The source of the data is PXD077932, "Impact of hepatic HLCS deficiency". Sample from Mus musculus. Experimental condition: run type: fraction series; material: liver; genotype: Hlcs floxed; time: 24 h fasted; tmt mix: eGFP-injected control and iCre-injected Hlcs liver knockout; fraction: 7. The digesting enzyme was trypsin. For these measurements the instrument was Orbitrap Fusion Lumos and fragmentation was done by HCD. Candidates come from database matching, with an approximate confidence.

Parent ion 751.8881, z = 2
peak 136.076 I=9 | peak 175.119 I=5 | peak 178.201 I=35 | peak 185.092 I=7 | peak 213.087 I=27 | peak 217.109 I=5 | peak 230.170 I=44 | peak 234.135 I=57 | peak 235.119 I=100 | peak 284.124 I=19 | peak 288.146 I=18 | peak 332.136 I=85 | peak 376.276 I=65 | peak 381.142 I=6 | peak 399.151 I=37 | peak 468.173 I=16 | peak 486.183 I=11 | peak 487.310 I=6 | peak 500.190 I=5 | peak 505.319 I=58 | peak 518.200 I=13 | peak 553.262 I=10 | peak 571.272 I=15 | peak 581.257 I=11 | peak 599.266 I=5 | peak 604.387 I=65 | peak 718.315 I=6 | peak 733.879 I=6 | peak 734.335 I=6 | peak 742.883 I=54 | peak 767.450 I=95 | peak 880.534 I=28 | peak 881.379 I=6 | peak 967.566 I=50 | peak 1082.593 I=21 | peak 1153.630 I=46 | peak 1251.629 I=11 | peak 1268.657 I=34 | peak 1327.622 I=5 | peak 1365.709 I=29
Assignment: HPDADSLYVEK(tmt) (99%)
Mods: a TMT 6/10/11-plex tag on K11
Molecular formula: C64[13C]4H104N15[15N]O22
Mass error: +0.1 ppm
Intensity explained: 83%
Protein: Tyrosine--tRNA ligase, cytoplasmic (Yars1, Q91WQ3)
Observed mass: 1501.762 Da
Residues whose order the peaks leave open: none
Peaks accounted for: immonium Y = 136.076; PD-CO internal = 185.092; PD internal = 213.087; b(2)-H2O+ = 217.109; intact tag = 230.170; b(2)+ = 235.119; PDA internal = 284.124; b(3)-H2O+ = 332.136; y(1)+ = 376.276; PDAD internal = 399.151; PDADS internal = 486.183; y(2)-H2O+ = 487.310; y(2)+ = 505.319; b(5)-H2O+ = 518.200; PDADSL internal = 599.266; y(3)+ = 604.387; b(7)-H2O+ = 718.315; precursor-H2O++ = 742.883; y(4)+ = 767.450; y(5)+ = 880.534; b(8)-H2O+ = 881.379; y(6)+ = 967.566; y(7)+ = 1082.593; y(8)+ = 1153.630; y(9)-NH3+ = 1251.629; y(9)+ = 1268.657; y(10)+ = 1365.709